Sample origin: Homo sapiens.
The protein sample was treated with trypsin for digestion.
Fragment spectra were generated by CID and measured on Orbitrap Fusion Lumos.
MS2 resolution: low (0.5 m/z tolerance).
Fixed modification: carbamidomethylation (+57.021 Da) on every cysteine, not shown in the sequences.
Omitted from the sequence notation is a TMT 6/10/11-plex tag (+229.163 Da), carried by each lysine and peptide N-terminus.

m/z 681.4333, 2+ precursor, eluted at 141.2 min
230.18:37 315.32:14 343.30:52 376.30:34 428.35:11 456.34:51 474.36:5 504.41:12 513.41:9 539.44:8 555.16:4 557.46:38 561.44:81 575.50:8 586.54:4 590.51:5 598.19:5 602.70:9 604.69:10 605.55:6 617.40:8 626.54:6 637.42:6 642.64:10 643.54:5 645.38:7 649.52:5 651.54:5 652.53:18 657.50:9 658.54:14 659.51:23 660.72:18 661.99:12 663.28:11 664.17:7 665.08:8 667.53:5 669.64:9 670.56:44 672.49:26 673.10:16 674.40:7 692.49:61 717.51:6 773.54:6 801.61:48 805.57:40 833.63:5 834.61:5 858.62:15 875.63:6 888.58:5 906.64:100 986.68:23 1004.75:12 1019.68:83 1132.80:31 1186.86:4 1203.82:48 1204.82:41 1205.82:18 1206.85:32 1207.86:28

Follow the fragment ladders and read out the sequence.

Precursor (2+) at m/z 681.4333: neutral mass 1360.852 Da.

y series, C-terminal end first, starting from the mass of water plus a proton (19.018):
y1 376.30: +357.28 = K(+229.16)
y2 504.41: +128.11 = Q
y3 561.44: +57.03 = G
y4 692.49: +131.05 = M
y5 805.57: +113.08 = L/I
y6 906.64: +101.07 = T
y7 1019.68: +113.04 = L/I
Beyond the last y ion, up to the whole peptide (MH+): 342.18 = L/I with the terminal +229.16

The b series goes from the N-terminus, and its starting value is a proton (1.007):
b1 343.30: +342.29 = L/I with the terminal +229.16
b2 456.34: +113.04 = L/I
b3 557.46: +101.12 = T
b4 670.56: +113.10 = L/I
b5 801.61: +131.05 = M
b6 858.62: +57.01 = G
b7 986.68: +128.06 = Q
Last b ion to whole peptide (MH+, less water): 357.17 = K(+229.16)

This spectrum was matched to LITLMGQK, which has a computed mass of 1360.852 Da. The masses do not tell L from I, so that choice is not read from the ladders.

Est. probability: 99%
Peak identities: y6+ = 906.64, y7+ = 1019.68, y3+ = 561.44, y4+ = 692.49, b1+ = 343.30, b2+ = 456.34, b5+ = 801.61, b4+ = 670.56, y5+ = 805.57, b3+ = 557.46, y1+ = 376.30, precursor-H2O++ = 672.49, b7+ = 986.68, b4-H2O+ = 652.53, b6+ = 858.62, a1+ = 315.32, y2+ = 504.41, a2+ = 428.35, b3-H2O+ = 539.44, y4-H2O+ = 674.40, a5+ = 773.54, y6-H2O+ = 888.58